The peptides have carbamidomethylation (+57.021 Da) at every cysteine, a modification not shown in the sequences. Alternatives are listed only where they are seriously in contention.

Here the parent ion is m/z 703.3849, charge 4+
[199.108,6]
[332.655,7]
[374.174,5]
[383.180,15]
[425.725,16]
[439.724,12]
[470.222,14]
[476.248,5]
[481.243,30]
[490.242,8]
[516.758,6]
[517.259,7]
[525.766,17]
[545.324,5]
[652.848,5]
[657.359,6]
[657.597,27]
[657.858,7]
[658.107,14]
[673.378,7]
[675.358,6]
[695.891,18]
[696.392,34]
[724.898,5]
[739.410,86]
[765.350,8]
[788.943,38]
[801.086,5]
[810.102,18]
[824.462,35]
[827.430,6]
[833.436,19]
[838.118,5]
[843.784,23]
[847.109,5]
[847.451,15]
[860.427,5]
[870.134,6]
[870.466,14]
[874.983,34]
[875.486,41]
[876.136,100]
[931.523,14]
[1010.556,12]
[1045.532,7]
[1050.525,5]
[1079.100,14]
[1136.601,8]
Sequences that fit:
1) AIPTGVDHGTITAVSGGRPYEITTLRK: 0.90
Calculated mass: 2809.5086 Da | Precursor error: +0.7 ppm | Intensity explained: 57% | Bonds covered: 12 of 26 | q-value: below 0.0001 | Taxon: Caulobacter vibrioides | Residues the ladder does not order: A1-I2, G5-V6, G9-T10, G16-K27
Fragment annotation:
  695.891 y_12 2+
  739.410 y_13 2+
  788.943 y_14 2+
  824.462 y_15 2+
  874.983 y_16 2+
  931.523 y_17 2+
  1010.556 y_19 2+
  1079.100 y_20 2+
  1136.601 y_21 2+
  810.102 y_23 3+
  843.784 y_24 3+
  876.136 y_25 3+
  199.108 int. PT
  470.222 int. PTGVD
  875.486 y_16 2+ 13C

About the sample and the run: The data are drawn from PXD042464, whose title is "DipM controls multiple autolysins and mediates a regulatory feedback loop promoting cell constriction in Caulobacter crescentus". This sample is of Caulobacter vibrioides origin. Experimental condition: strain: NA1000 derivative; material: cells; extract: anti-FLAG co-immunoprecipitation after formaldehyde crosslinking. The proteins underwent trypsin digestion. Which instrument and fragmentation? Q Exactive Plus and HCD.